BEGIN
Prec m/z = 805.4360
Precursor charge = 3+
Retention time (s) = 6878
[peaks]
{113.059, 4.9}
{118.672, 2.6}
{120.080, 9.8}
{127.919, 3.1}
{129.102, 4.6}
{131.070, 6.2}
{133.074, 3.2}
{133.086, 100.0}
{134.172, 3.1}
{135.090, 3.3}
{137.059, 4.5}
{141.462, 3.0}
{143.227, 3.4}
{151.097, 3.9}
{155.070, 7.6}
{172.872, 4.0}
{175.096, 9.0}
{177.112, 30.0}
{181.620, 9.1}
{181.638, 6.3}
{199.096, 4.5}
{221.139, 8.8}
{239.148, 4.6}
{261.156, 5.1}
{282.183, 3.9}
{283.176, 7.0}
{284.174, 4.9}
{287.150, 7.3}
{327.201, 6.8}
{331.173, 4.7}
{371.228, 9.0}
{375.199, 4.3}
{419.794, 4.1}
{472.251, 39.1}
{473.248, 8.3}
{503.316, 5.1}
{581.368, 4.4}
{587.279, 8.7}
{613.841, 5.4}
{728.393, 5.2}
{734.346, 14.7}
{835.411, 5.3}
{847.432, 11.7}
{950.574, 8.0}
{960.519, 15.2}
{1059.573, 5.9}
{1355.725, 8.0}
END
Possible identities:
- KELPLALNAFEEVLLFDPNNK (99%)
Theoretical neutral mass: 2413.2893 Da
Mass error: -1.3 ppm
Share of listed intensity explained: 43%
Cleavages seen: 12 of 20
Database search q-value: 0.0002
Residues whose order the peaks leave open: K1-L3, P4-L5, A6-A9, F10-E11, N20-K21
Annotation:
* 261.156 = y2
* 375.199 = y3
* 472.251 = y4
* 587.279 = y5
* 734.346 = y6
* 847.432 = y7
* 960.519 = y8
* 1059.573 = y9
* 371.228 = b3
* 581.368 = b5
* 950.574 = b9
* 613.841 = b11^2+
* 1355.725 = b12
* 129.102 = y1-18
* 177.112 = b3-18^2+
* 282.183 = b5-18^2+
* 120.080 = F immonium

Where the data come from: The analysed material came from Arabidopsis thaliana. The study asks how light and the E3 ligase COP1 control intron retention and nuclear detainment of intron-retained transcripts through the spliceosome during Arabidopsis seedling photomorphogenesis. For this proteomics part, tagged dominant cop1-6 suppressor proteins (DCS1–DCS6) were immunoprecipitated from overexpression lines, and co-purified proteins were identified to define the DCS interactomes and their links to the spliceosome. Enzymatic digestion was performed using trypsin. Precursors were fragmented using HCD; instrument: Orbitrap Fusion.